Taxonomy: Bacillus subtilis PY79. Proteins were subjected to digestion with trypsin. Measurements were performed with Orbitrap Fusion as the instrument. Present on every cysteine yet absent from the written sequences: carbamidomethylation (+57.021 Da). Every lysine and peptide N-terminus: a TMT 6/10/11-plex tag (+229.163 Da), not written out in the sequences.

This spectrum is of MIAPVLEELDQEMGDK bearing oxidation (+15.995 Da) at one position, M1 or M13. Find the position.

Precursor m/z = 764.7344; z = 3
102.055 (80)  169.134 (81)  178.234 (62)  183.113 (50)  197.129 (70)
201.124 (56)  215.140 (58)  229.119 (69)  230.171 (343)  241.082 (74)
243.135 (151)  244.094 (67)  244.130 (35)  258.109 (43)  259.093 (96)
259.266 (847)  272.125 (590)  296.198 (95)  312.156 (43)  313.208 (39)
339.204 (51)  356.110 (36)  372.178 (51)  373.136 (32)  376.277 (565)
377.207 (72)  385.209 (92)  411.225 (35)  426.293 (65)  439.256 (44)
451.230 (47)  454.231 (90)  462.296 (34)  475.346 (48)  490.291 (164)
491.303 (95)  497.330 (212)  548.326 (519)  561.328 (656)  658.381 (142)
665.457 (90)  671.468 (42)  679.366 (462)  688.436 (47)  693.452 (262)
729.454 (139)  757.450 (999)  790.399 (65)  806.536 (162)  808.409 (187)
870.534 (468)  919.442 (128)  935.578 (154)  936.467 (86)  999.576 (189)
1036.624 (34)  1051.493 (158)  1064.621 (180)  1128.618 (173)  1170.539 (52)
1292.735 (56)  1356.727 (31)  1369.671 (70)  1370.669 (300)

Localized to M1: M(+15.99)IAPVLEELDQEMGDK. A fit to b_3 at 561.328, b_5 at 757.450 and b_6 at 870.534 is obtained with M1 and not with M13.

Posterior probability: 0.99
Interpreted peaks:
- b_5, 757.450
- b_3, 561.328
- y_1, 376.277
- y_3, 548.326
- b_6, 870.534
- y_4, 679.366
- tag ion, 230.171
- b_5-CH4SO, 693.452
- b_3-CH4SO, 497.330
- b_7, 999.576
- y_5, 808.409
- b_8-CH4SO, 1064.621
- b_8, 1128.618
- b_2, 490.291
- b_6-CH4SO, 806.536
- y_7, 1051.493
- b_7-CH4SO, 935.578
- internal LE, 243.135
- b_4, 658.381
- a_5, 729.454
- y_6-NH3, 919.442
- internal EE, 259.093
- y_2, 491.303
- y_6, 936.467
- internal PV-CO, 169.134
- Imm-E, 102.055
- internal EE-H2O, 241.082
- b_1, 377.207
- internal PV, 197.129
- internal LD, 229.119
- internal DQ, 244.094
- b_2-CH4SO, 426.293
- y_5-H2O, 790.399
- internal LE-CO, 215.140
- internal LD-CO, 201.124
- b_10-CH4SO, 1292.735
- internal LEE, 372.178
- internal PVLE, 439.256
- internal QE, 258.109
- a_2, 462.296
- internal DQE, 373.136
- b_10, 1356.727